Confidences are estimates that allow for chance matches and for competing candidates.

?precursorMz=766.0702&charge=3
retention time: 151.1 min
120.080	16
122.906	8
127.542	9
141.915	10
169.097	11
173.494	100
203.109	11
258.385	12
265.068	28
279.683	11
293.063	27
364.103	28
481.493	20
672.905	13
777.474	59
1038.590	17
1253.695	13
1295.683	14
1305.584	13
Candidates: {"C[Carboxymethyl]MALAQLLVEQNFPAIAIHR": "90%"}
Theoretical neutral mass: 2295.1868 Da
Intensity explained: 48%
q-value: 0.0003
Measured neutral mass: 2295.189 Da
Fragment assignments: F immonium = 120.080, int(PA) = 169.097, a2 = 265.068, b2 = 293.063, b3 = 364.103, y7 = 777.474, y9 = 1038.590, y11 = 1295.683

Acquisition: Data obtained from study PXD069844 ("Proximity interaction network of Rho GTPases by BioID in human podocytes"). The specimen is from Homo sapiens. Sample conditions: material: immortalized podocytes, streptavidin pulldown. Proteins were digested with trypsin. For these measurements the instrument was Orbitrap Fusion.